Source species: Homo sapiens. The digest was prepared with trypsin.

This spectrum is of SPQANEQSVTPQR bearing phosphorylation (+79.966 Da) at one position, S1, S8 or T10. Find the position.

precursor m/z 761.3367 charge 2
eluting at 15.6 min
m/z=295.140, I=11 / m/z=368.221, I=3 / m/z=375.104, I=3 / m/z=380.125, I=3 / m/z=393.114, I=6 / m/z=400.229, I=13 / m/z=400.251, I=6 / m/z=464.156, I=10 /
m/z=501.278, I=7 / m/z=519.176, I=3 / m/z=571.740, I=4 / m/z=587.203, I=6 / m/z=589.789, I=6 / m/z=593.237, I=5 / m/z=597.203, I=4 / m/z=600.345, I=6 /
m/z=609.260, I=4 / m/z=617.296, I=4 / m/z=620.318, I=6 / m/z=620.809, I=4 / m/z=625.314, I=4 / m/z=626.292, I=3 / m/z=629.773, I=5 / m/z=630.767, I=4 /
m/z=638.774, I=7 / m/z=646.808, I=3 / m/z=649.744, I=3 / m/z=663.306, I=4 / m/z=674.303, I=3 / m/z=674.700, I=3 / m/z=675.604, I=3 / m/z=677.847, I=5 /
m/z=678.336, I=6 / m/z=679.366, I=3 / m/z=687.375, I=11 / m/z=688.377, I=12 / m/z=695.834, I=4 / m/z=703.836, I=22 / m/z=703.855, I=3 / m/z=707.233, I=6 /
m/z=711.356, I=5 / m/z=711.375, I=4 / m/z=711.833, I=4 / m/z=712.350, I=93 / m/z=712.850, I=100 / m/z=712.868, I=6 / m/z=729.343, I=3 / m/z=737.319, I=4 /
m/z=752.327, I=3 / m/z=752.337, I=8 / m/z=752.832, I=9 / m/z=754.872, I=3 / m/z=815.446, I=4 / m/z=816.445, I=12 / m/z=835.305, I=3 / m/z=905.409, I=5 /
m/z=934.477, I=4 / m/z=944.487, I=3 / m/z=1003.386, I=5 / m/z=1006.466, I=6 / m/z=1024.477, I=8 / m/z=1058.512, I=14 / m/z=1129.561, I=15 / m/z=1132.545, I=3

Site assignment: S1 (S[Phospho]PQANEQSVTPQR). y6 at 687.375, y9 at 1058.512 and y10 at 1129.561 will fit S1 but will not fit S8. For y6 at 687.375, y9 at 1058.512 and y10 at 1129.561, S1 gives a match and placement on T10 gives none.

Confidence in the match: confident
Fragment annotation: y3 at 400.229; y4 at 501.278; y5 at 600.345; y6 at 687.375; y7 at 815.446; y8 at 944.487; y9 at 1058.512; y10 at 1129.561; y12²⁺ at 677.847; b3 at 393.114; b4 at 464.156; b6 at 707.233; b7 at 835.305; y11-H2O²⁺ at 620.318; y11-NH3²⁺ at 620.809; b3-H3PO4 at 295.140; b3-H2O at 375.104; b6-H3PO4 at 609.260; b7-H3PO4 at 737.319; b9-H2O at 1003.386; b10-H3PO4 at 1024.477; prec-H3PO4²⁺ at 712.350; prec-H2O²⁺ at 752.337; prec-NH3²⁺ at 752.832; prec-H3PO4²⁺ 13C at 712.850